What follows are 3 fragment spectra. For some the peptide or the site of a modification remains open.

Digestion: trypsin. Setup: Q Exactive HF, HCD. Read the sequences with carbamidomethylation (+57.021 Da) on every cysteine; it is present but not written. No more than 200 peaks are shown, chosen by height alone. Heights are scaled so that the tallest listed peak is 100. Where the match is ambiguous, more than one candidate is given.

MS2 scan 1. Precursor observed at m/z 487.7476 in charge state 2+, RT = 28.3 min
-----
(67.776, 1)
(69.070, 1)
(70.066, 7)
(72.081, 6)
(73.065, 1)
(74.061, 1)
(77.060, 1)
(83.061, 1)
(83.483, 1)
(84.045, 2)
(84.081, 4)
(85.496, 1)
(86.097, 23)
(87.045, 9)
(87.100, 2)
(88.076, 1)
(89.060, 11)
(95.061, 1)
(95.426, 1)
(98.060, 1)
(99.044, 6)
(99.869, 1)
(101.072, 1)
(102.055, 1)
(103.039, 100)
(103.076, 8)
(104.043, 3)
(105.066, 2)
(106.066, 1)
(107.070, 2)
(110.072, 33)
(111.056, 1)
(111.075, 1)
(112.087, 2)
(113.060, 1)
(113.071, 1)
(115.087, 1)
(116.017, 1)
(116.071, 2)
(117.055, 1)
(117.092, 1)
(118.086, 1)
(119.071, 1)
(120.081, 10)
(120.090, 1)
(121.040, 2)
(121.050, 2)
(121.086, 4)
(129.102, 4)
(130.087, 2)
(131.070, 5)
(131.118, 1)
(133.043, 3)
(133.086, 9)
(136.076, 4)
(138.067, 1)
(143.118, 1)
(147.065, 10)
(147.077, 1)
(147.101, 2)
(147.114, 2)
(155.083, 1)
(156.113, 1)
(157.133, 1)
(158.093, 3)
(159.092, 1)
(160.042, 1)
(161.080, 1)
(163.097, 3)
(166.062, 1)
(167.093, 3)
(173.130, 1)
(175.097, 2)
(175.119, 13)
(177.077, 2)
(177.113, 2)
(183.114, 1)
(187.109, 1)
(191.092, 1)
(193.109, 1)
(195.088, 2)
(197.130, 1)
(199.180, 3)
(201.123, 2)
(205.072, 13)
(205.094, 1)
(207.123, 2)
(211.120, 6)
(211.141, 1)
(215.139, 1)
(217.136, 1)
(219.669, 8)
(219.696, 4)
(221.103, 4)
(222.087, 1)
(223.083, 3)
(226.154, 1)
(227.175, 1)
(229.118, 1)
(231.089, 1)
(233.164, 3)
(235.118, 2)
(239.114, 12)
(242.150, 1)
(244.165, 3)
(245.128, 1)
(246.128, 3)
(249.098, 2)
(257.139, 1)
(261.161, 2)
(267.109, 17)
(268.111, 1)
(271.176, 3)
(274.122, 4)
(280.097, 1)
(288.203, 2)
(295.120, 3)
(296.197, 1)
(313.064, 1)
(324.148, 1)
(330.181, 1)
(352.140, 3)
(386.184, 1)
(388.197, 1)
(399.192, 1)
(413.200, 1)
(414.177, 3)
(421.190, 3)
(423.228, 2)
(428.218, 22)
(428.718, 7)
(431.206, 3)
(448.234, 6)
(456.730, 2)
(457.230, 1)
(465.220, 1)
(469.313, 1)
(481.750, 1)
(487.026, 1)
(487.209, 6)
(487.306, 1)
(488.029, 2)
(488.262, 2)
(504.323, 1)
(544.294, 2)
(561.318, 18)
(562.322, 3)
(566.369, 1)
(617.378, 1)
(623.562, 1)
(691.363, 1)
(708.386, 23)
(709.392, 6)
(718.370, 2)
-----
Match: EHFICIR
Reliability: confident
Backbone bonds with an ion: 6 of 6
Fragment ions:
imm H	110.072
imm L/I	86.097
y5	708.386
y4	561.318
b2	267.109
y1	175.119
a2	239.114
imm F	120.081
y3	448.234
y5 iso1	709.392
y1-NH3	158.093
y4 iso1	562.322
y3-NH3	431.206
internal FIC	421.190
imm C(cam)	133.043
y2-NH3	271.176
b3	414.177
y2	288.203
b2-H2O	249.098
imm R-NH3	112.087
imm L/I iso1	87.100
y4-NH3	544.294
y6++	423.228
imm E-H2O	84.045
a1	102.055
b2 iso1	268.111
y5-NH3	691.363
a3	386.184
imm H iso1	111.075

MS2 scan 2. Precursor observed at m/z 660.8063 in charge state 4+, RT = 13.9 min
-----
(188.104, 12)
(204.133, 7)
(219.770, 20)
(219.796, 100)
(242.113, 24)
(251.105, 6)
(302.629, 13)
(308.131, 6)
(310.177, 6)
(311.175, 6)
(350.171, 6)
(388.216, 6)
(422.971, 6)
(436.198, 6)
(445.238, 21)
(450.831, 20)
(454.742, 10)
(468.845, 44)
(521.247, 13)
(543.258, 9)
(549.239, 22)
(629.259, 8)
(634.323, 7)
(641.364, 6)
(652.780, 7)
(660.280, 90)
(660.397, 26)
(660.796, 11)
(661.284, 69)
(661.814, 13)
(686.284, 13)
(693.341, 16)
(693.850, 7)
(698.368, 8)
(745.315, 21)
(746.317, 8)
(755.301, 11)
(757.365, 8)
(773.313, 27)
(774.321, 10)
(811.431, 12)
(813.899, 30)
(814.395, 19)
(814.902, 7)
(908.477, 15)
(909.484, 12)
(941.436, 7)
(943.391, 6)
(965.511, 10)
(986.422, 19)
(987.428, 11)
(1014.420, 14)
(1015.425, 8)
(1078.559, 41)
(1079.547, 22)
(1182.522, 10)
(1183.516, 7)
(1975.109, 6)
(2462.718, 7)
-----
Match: GDRGENGSP(+15.99)GAP(+15.99)GAP(+15.99)GHP(+15.99)GPP(+15.99)GPVGP(+15.99)AGK
Reliability: likely
Fragment ions:
y12	1078.559
y18++	813.899
b8	773.313
internal P(+15.99)GA	242.113
internal P(+15.99)GAP(+15.99)GH	549.239
a8	745.315
y5	445.238
a11	986.422
y18++ iso1	814.395
y15++	693.341
y10	908.477
b11	1014.420
b7	686.284
y10 iso1	909.484
y9	811.431
a11 iso1	987.428
b8-H2O	755.301
y10++	454.742
b8 iso1	774.321
y11	965.511
b6	629.259
b11 iso1	1015.425
a8 iso1	746.317
y8	698.368
y17++	757.365
y18++ iso2	814.902
y2	204.133
b10	943.391
y4	388.216
internal P(+15.99)GH	308.131
y7	641.364

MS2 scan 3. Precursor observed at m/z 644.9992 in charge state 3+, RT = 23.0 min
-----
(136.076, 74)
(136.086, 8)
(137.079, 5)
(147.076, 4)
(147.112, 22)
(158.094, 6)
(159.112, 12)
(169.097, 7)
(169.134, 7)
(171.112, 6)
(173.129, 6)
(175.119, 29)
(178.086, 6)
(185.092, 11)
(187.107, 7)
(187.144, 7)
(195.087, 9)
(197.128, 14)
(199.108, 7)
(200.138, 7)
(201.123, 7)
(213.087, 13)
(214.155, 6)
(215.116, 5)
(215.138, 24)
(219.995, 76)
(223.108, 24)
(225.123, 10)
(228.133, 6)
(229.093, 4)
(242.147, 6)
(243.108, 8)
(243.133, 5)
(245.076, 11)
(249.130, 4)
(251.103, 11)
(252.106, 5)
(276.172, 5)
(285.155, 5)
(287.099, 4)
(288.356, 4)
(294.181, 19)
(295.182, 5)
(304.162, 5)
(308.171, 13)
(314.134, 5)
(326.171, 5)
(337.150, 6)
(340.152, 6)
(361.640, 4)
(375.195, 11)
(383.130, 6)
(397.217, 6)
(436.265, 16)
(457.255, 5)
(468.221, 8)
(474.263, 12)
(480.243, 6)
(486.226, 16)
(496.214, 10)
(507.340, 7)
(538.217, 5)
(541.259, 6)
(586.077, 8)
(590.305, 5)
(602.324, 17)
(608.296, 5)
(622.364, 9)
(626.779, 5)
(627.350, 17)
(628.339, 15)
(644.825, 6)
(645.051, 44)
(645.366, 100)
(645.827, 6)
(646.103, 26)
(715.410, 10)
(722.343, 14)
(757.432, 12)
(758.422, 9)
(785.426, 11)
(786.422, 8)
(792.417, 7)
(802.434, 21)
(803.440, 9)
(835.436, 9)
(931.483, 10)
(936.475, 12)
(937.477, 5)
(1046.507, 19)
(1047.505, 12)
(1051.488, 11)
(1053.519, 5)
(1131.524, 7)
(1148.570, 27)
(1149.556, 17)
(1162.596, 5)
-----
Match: YSVKLGHPDTLNQGEFK
Reliability: confident
Backbone bonds with an ion: 11 of 16
Fragment ions:
imm Y	136.076
y10	1148.570
a2	223.108
y1	147.112
y2	294.181
internal KLGH	436.265
y6	722.343
internal LGH	308.171
y8	936.475
a7	757.432
b7	785.426
y9	1051.488
b2	251.103
y7	835.436
b7 iso1	786.422
y14++	792.417
y10-NH3	1131.524
y4	480.243
b10-NH3++	541.259
y5	608.296
y2-H2O	276.172
y8 iso1	937.477
y2 iso1	295.182
imm Y iso1	137.079
internal PDT	314.134